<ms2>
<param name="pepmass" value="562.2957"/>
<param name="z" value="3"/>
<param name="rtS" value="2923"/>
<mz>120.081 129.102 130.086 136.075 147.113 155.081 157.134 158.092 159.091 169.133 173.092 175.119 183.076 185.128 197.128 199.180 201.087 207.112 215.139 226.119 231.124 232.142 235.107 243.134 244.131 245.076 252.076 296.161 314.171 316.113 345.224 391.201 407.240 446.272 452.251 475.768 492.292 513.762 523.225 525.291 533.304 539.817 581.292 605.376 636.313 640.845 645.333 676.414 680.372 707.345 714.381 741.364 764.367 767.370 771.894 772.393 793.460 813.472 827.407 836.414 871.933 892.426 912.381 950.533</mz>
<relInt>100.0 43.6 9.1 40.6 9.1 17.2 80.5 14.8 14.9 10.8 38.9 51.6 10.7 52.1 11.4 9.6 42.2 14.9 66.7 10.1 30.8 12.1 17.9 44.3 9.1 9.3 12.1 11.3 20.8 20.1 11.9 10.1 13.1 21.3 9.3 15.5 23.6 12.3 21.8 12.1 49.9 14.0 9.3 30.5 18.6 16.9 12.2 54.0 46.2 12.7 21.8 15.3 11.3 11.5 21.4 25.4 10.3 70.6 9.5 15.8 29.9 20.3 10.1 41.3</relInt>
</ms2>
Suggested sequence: AEQH[Carbamidomethyl]LAGQIFSGLTR - 0.60; else [Carbamidomethyl]-AEQHLAGQIFSGLTR - 0.10
Precursor neutral mass: 1683.865 Da
Interpreted peaks for the first candidate: 175.12 = y1 +R, 446.27 = y4 +GLT, 533.30 = y5 +S, 680.37 = y6 +F, 793.46 = y7 +I, 525.29 = y10^2+ +AGQ, 201.09 = b2 +AE, 523.23 = b4 +QH[Carbamidomethyl], 636.31 = b5 +L, 707.35 = b6 +A, 764.37 = b7 +G, 892.43 = b8 +Q, 158.09 = y1-NH3, 452.25 = y8-H2O^2+, 183.08 = b2-H2O, 173.09 = a2, 120.08 = Imm-F

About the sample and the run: The sample analysed here came from Escherichia coli. Proteins were cut into peptides with trypsin. Acquisition details: instrument Q Exactive, fragmentation HCD.